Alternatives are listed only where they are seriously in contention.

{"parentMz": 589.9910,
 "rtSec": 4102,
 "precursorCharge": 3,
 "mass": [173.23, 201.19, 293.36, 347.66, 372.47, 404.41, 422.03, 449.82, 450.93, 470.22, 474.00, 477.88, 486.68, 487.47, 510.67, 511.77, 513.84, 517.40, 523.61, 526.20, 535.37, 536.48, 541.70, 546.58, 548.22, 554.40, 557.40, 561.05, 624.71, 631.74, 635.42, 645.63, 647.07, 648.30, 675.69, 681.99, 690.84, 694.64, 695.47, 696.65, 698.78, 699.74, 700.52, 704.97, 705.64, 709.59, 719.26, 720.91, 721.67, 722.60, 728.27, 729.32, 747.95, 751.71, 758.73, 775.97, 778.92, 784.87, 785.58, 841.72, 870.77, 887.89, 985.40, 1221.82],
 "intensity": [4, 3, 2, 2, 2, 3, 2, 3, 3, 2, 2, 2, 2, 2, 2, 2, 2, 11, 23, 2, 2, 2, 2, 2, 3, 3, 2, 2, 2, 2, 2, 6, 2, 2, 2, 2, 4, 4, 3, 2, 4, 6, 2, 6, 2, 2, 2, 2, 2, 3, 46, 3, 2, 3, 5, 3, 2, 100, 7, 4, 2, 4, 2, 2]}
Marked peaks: y6 at 694.64, y7 +F at 841.72, y8 2+ +L at 477.88, y12 2+ at 699.74, y13 2+ +G at 728.27, y14 2+ +L at 784.87, y14 3+ at 523.61, b2 +SI at 201.19, b5 +LGE(cam) at 557.40, y14-H2O 3+ at 517.40, a2 at 173.23
Ranked matches:
* SILGE(cam)EGALFPHIVTK | 0.60
* SILGEE(cam)GALFPHIVTK | 0.20
* another sequence or form | 0.20
Too few site-determining ions to place the modification firmly.

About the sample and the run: The analysed material came from Drosophila melanogaster. tagged TIM or PER with kinases, plus PRL-1 or PRL-1 dsRNA. Sample details: strain: S2; material: cells, immunoprecipitated gel band. The peptides result from digestion with trypsin. For these measurements the instrument was LTQ Orbitrap Elite and fragmentation was done by CID. Fragments were measured at unit resolution, so match them within 0.5 m/z.